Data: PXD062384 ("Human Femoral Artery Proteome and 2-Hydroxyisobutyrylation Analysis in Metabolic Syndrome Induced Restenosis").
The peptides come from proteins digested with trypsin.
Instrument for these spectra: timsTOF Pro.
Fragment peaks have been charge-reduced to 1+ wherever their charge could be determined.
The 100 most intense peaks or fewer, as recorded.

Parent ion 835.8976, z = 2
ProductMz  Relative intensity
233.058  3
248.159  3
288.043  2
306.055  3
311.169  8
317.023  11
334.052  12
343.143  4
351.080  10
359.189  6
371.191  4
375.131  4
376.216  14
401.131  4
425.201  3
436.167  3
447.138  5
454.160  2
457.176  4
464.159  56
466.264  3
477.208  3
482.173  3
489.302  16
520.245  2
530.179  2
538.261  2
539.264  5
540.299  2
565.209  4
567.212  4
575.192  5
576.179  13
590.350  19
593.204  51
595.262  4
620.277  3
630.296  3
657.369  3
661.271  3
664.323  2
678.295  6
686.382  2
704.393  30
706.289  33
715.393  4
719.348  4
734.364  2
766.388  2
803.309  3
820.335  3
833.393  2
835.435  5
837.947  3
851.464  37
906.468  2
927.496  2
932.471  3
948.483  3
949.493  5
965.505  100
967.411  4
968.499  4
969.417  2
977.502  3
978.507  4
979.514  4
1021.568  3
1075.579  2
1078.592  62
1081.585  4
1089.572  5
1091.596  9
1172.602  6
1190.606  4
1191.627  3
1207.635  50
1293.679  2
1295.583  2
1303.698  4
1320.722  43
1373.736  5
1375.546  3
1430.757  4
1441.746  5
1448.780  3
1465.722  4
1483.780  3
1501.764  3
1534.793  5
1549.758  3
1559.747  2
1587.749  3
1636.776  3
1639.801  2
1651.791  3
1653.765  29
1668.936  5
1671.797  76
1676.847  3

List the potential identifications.
  C[Cysteinyl]QLEINFNTLQTK: fairly high

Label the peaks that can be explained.
248.159 = y_2+; 376.216 = y_3+; 489.302 = y_4+; 590.350 = y_5+; 704.393 = y_6+; 851.464 = y_7+; 965.505 = y_8+; 1078.592 = y_9+; 1207.635 = y_10+; 1320.722 = y_11+; 1448.780 = y_12+; 351.080 = b_2+; 464.159 = b_3+; 593.204 = b_4+; 706.289 = b_5+; 820.335 = b_6+; 967.411 = b_7+; 1295.583 = b_10+; 359.189 = y_3-NH3+; 686.382 = y_6-H2O+; 948.483 = y_8-NH3+; 1190.606 = y_10-NH3+; 1303.698 = y_11-NH3+; 1430.757 = y_12-H2O+; 334.052 = b_2-NH3+; 447.138 = b_3-NH3+; 575.192 = b_4-H2O+; 576.179 = b_4-NH3+; 803.309 = b_6-NH3+; 436.167 = a_3+; 565.209 = a_4+; 678.295 = a_5+; 371.191 = int(QLE); 477.208 = int(NFNT)

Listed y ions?
y2, y3, y4, y5, y6, y7, y8, y9, y10, y11 and y12.

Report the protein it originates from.
Alpha-actinin-1 (ACTN1, P12814), residues 332 to 344 (not unique: other genes encoding it, 3).